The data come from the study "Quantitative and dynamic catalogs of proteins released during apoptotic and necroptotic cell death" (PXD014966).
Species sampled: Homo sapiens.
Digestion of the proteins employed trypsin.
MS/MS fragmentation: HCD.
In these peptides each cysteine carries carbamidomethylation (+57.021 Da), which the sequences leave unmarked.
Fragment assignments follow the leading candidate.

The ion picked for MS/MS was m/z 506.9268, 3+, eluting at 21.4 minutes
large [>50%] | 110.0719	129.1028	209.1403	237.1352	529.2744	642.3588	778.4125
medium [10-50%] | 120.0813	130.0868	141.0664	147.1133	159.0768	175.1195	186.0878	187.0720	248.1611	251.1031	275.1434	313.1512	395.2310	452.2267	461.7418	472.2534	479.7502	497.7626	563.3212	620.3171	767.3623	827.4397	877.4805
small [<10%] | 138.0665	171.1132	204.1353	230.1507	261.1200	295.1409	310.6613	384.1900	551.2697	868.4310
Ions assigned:
ion	m/z
y1	147.1133
y5	551.2697
y1-H2O	129.1028
y1-NH3	130.0868
b12-H2O 2+	620.3171
Candidate: KLPSQPTTDTSTDK (low)
Probably mixed in: HVTNPAFTK [z=2] - b2 237.1352, y2 248.1611, y3 395.2310, b4 452.2267, y5 563.3212, y7 778.4125, b8 868.4310, y8 877.4805